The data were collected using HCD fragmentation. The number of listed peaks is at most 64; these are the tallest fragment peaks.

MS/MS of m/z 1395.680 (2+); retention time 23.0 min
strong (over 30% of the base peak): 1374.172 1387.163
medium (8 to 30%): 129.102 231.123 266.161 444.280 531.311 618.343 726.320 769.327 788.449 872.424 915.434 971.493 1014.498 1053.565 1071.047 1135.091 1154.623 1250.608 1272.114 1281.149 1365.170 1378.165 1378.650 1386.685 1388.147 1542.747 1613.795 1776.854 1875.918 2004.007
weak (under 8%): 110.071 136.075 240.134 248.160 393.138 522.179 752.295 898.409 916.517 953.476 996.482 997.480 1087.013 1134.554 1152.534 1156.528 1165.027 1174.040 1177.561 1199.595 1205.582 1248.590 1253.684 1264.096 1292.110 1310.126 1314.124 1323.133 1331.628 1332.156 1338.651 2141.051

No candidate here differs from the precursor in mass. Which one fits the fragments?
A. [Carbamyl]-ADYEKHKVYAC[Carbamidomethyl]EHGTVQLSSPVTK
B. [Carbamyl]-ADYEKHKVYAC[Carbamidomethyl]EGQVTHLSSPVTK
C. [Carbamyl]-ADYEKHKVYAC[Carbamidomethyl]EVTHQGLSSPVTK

It's C: [Carbamyl]-ADYEKHKVYAC[Carbamidomethyl]EVTHQGLSSPVTK. Matched b and y ions per candidate: 26 for A, 26 for B and 30 for C.

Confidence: 99%
Marked peaks:
110.071 Imm-H
129.102 y_1-H2O
136.075 Imm-Y
248.160 y_2
266.161 int(KH)
393.138 b_3
444.280 y_4
522.179 b_4
531.311 y_5
618.343 y_6
769.327 b_12^2+
788.449 y_8
898.409 b_7-NH3
915.434 b_7
916.517 y_9
996.482 b_8-H2O
997.480 b_8-NH3
1014.498 b_8
1053.565 y_10
1071.047 y_19^2+
1087.013 b_18^2+
1135.091 y_20^2+
1154.623 y_11
1165.027 b_20-H2O^2+
1174.040 b_20^2+
1177.561 b_9
1199.595 y_21^2+
1248.590 b_10
1253.684 y_12
1272.114 b_22^2+
1281.149 y_22^2+
1314.124 b_23-NH3^2+
1338.651 y_23^2+
1386.685 prec-H2O^2+
1387.163 prec-NH3^2+
1542.747 y_14
1613.795 y_15
1776.854 y_16
1875.918 y_17
2004.007 y_18
2141.051 y_19